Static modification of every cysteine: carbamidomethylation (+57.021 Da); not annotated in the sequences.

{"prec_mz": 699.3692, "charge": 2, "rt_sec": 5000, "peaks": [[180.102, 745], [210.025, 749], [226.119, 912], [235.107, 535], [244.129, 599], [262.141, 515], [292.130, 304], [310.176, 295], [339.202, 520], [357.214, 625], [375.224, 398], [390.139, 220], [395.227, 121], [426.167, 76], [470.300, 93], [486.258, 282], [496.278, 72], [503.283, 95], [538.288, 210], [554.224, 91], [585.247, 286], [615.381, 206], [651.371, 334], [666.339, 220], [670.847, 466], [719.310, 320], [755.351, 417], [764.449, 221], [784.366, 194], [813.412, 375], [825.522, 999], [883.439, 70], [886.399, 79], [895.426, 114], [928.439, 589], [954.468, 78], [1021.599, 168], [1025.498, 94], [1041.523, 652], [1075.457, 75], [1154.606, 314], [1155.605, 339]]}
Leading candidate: DKLIDFYQLDK, probability 0.99
PTMs: none
Formula: C65H100N14O20
Calculated mass: 1396.7238 Da
Explained intensity: 50%
Bond coverage: 8 of 10
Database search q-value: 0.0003
Species: Salmo salar
Order not shown by the fragments: D1-K2, D10-K11
Matched peaks: 226.119 is b2-H2O, 244.129 is b2, 262.141 is y2, 292.130 is YQ internal, 339.202 is b3-H2O, 357.214 is b3, 375.224 is y3, 426.167 is DFY internal, 470.300 is b4, 486.258 is y4-NH3, 503.283 is y4, 554.224 is DFYQ internal, 666.339 is y5, 813.412 is y6, 928.439 is y7, 1041.523 is y8, 1154.606 is y9, 1155.605 is y9 isotope

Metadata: This one is from Salmo salar. Experimental condition: material: blood plasma. Protease: trypsin. The mass spectrometer was Q Exactive.